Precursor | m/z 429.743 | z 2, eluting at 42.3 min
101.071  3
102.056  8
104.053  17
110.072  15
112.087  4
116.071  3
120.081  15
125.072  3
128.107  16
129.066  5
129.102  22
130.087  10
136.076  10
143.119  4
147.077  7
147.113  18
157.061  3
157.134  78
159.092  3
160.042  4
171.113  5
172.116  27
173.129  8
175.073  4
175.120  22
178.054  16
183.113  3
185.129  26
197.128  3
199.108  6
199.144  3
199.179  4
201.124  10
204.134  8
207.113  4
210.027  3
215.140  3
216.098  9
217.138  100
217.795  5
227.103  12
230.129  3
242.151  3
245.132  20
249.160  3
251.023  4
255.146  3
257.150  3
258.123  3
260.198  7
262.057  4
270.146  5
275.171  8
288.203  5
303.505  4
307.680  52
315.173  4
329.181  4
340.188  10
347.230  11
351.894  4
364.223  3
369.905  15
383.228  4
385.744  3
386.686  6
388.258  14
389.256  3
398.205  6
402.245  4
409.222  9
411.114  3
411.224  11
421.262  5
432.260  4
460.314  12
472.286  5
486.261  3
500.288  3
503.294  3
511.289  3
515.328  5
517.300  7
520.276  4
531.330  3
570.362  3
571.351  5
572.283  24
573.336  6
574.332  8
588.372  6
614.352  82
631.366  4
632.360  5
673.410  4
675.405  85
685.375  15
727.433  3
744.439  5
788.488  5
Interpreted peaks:
  102.056 Imm-E
  104.053 Imm-M
  129.102 y1-H2O
  130.087 y1-NH3
  147.113 y1
  204.134 y2
  217.138 a2
  242.151 int(LAG)
  245.132 b2
  275.171 y3
  307.680 y6 2+
  340.188 int(LPE)
  364.223 y7 2+
  388.258 y4
  411.224 int(PELA)
  517.300 y5
  614.352 y6
  727.433 y7
Peptide call: MLPELAGK
Probability correct: 0.99
Modifications: none
Backbone bonds with an ion: 7 of 7
Observed mass: 857.471 Da

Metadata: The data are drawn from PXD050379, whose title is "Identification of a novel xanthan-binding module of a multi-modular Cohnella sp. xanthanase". This sample is of Cohnella sp. origin. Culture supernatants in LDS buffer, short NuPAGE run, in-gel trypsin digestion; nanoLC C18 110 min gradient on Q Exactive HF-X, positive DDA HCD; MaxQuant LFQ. Experimental condition: strain: 56 VKM B-36720; genome: JAZDQE000000000; material: culture supernatant (secretome); extract: in-gel tryptic digest. Proteins were subjected to digestion with trypsin. Spectra were acquired by HCD fragmentation.